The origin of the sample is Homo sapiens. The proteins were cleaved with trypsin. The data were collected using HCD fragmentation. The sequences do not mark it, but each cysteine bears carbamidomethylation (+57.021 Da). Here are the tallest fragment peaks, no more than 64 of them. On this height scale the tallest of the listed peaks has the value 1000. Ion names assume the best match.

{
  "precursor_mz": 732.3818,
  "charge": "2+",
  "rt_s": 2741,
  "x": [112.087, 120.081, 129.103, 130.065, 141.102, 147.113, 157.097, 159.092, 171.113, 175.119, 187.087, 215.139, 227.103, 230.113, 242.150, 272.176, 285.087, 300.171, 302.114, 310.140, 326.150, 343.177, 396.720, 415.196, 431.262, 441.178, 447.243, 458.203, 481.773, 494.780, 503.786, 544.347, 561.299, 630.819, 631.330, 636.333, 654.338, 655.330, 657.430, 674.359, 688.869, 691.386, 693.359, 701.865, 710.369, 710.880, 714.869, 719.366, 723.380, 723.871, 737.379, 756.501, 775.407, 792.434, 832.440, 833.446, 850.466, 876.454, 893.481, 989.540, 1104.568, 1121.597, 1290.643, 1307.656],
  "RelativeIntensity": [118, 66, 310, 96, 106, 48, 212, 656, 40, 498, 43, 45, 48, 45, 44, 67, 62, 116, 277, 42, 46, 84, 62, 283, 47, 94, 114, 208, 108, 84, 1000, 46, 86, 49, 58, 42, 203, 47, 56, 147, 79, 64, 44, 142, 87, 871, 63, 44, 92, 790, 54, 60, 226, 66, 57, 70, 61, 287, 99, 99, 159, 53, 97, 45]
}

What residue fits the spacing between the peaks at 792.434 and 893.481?
Observed 101.047, residue mass 101.048, matched to threonine (T).

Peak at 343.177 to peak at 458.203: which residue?
A residue mass of 115.027, that of aspartate (D), matches the observed gap of 115.026.

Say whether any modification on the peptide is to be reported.
Yes. Reportable: carbamylation on the N-terminus.

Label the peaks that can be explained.
112.09 -> imm R-NH3, 129.10 -> a1, 157.10 -> b1, 159.09 -> imm W, 175.12 -> y1, 215.14 -> int(LT), 302.11 -> int(WD), 343.18 -> b2, 396.72 -> y7²⁺, 415.20 -> int(WDL), 447.24 -> y8²⁺, 458.20 -> b3, 494.78 -> y9-H2O²⁺, 503.79 -> y9²⁺, 561.30 -> y10²⁺, 654.34 -> y11²⁺, 674.36 -> y6-NH3, 691.39 -> y6, 723.38 -> prec-H2O²⁺, 723.87 -> prec-NH3²⁺, 775.41 -> y7-NH3, 792.43 -> y7, 876.45 -> y8-NH3, 893.48 -> y8, 989.54 -> y9-NH3, 1104.57 -> y10-NH3, 1121.60 -> y10, 1290.64 -> y11-NH3

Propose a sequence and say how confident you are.
[+43.0058]-LWDLTTGTTTRR (confidence 0.99)

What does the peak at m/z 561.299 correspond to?
What appears at m/z 561.299 is y10²⁺, namely the last 10 residues (DLTTGTTTRR), charge 2+.

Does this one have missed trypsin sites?
1; cleavage was missed after R11.